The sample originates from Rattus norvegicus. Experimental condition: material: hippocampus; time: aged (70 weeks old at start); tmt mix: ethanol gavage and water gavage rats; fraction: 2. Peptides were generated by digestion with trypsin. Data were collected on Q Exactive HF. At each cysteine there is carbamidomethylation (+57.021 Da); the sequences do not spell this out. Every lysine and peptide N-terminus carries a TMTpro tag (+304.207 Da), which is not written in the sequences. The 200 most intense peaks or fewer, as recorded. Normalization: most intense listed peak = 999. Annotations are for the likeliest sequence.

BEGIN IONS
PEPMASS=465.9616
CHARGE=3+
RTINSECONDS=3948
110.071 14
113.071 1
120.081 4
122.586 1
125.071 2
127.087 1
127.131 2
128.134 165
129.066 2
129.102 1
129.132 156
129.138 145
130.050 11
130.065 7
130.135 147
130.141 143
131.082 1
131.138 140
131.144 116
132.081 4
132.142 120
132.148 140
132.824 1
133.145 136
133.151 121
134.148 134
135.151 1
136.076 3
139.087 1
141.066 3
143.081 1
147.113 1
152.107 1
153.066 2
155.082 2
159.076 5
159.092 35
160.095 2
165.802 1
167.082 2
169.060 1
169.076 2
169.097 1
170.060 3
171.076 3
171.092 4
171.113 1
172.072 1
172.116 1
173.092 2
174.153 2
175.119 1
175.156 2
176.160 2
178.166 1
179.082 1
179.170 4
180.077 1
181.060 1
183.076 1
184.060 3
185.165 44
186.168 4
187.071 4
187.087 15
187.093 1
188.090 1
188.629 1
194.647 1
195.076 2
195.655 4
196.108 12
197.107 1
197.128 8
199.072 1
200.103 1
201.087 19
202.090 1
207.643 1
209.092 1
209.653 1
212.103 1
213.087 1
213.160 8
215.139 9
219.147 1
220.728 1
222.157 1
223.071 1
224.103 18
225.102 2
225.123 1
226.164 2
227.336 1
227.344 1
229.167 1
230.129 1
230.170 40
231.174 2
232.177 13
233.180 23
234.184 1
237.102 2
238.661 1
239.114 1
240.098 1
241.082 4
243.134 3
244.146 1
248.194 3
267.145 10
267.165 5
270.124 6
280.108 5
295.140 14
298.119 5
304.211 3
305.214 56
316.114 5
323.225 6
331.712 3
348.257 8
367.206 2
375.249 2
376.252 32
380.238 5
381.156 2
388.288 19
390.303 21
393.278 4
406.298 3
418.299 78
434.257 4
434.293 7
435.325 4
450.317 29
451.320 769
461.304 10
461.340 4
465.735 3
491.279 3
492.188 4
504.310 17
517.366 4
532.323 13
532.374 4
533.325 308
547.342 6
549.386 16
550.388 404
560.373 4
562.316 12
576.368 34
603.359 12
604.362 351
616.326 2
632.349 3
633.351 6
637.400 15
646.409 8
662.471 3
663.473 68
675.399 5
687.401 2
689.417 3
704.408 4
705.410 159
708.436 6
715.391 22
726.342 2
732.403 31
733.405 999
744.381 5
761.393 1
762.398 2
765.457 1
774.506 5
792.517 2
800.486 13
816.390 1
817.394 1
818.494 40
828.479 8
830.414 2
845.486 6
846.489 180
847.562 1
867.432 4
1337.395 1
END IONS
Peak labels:
y1: 451.320
y1^2: 226.164
y2: 550.388
y3: 663.473
y4: 792.517
b1: 418.299
b2: 533.325
b3: 604.362
b4: 733.405
b5: 846.489
y1-NH3: 434.293
y2-H2O: 532.374
y4-H2O: 774.506
b4-H2O: 715.391
b5-H2O: 828.479
a1: 390.303
a3: 576.368
a4: 705.410
a5: 818.494
internal DA-CO: 159.076
internal AE-CO: 173.092
internal AE-H2O: 183.076
internal LV-CO: 185.165
internal DA: 187.071
internal AE: 201.087
internal LV: 213.160
internal EL-CO: 215.139
internal EL-H2O: 225.123
internal EL: 243.134
internal DAE: 316.114
tag ion: 305.214
tag reporter: 127.131
tag reporter: 128.134
tag reporter: 129.132
tag reporter: 129.138
tag reporter: 130.135
tag reporter: 130.141
tag reporter: 131.138
tag reporter: 131.144
tag reporter: 132.142
tag reporter: 132.148
tag reporter: 133.145
tag reporter: 133.151
tag reporter: 134.148
tag reporter: 135.151
internal LV-CO+i: 186.168
internal AE+i: 202.090
Putative peptide: LDAELVK
ID confidence: 0.99
Mass error: -0.0 ppm
Matched intensity: 88%
Bond coverage: 6 of 6
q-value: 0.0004
Order taken from the database: none